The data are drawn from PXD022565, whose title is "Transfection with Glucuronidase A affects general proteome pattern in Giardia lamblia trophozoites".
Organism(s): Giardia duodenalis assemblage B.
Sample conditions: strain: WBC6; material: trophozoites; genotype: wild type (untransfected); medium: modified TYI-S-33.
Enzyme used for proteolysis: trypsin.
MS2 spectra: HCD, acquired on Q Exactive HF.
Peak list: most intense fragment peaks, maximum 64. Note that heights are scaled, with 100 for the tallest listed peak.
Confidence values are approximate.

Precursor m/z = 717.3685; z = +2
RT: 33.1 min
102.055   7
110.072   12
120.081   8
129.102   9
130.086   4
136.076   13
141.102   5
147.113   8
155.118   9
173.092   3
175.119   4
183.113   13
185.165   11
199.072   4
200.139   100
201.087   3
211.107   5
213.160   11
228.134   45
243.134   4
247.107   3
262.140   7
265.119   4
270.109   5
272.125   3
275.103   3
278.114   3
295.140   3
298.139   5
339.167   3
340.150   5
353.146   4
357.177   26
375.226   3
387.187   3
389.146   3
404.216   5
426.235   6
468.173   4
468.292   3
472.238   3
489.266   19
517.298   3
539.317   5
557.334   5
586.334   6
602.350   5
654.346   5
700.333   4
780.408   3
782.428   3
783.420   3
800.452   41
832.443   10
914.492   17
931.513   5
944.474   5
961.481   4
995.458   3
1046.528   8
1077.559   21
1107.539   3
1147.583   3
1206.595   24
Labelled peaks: 200.139 (a2) | 228.134 (b2) | 800.452 (y7) | 357.177 (b3) | 1206.595 (y10) | 1077.559 (y9) | 489.266 (y4) | 914.492 (y8) | 136.076 (imm(Y)) | 129.102 (y1-H2O) | 147.113 (y1) | 102.055 (imm(E)) | 262.140 (y2) | 426.235 (internal NPTI) | 539.317 (internal PTINI) | 340.150 (b3-NH3) | 602.350 (y5) | 654.346 (internal PTINID) | 211.107 (b2-NH3) | 243.134 (internal IE) | 130.086 (y1-NH3) | 278.114 (internal YN) | 375.226 (y3) | 783.420 (y7-NH3) | 339.167 (b3-H2O) | 472.238 (y4-NH3)
Proposed sequence: NIEYNPTINIDK, 99%
Modified residues: none
Elemental formula: C63H100N16O22
Calculated mass: 1432.7198 Da
Intensity explained: 66%
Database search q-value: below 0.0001
Protein: LSU ribosomal protein L15P/L27a (QR46_3762, A0A132NQG2)
Protein's organism: Giardia duodenalis
Precursor neutral mass: 1432.722 Da
Residues the ladder does not order: N1-I2, P6-T7
Probably mixed in: ESATDVDSLIQEK (2+, m/z 717.85): 404.216 (y3) | 517.298 (y4) | 832.443 (y7) | 931.513 (y8) | 1147.583 (y10)